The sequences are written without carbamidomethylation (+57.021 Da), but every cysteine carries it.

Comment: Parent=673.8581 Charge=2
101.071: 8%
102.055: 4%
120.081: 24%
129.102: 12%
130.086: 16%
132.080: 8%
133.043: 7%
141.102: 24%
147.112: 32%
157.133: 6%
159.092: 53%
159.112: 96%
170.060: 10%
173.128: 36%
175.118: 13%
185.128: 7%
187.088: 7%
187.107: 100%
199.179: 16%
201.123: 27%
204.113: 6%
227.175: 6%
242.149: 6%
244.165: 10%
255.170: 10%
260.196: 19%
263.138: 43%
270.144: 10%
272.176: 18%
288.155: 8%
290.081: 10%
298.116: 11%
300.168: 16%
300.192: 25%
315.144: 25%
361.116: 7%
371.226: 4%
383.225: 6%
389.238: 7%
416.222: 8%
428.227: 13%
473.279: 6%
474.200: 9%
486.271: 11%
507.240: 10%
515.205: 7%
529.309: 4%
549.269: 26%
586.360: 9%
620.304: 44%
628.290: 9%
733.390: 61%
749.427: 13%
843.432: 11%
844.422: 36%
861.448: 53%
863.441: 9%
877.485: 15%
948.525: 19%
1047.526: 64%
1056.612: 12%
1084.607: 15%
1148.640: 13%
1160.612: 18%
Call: SVIWQLACEIK, probability 99%
Modified residues: only the fixed ones | Molecular formula: C61H99N15O17S | Theoretical neutral mass: 1345.7064 Da | Precursor mass error: -3.5 ppm | Share of listed intensity explained: 66% | Cleavages seen: 9 of 10 | Taxon: Homo sapiens | Neutral mass: 1345.702 Da
Ion assignments: 147.112 y_1, 260.196 y_2, 389.238 y_3, 549.269 y_4, 620.304 y_5, 733.390 y_6, 861.448 y_7, 1047.526 y_8, 1160.612 y_9, 187.107 b_2, 300.192 b_3, 486.271 b_4, 129.102 y_1-H2O, 130.086 y_1-NH3, 371.226 y_3-H2O, 843.432 y_7-H2O, 844.422 y_7-NH3, 159.112 a_2, 157.133 int(LA-CO), 185.128 int(LA), 242.149 int(QL), 272.176 int(IW-CO), 290.081 int(CE), 300.168 int(IW), 315.144 int(WQ), 361.116 int(ACE), 428.227 int(IWQ), 474.200 int(LACE), 101.071 imm Q, 102.055 imm E, 133.043 imm C(cam), 159.092 imm W

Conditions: The material is from Homo sapiens. Recorded for this sample: strain: K562; treatment: none (nuclear proteome); extract: nuclear extract, FASP digest; method: label-free, SAX fractionation; fraction: SAX pH 8. The fragments were produced by HCD.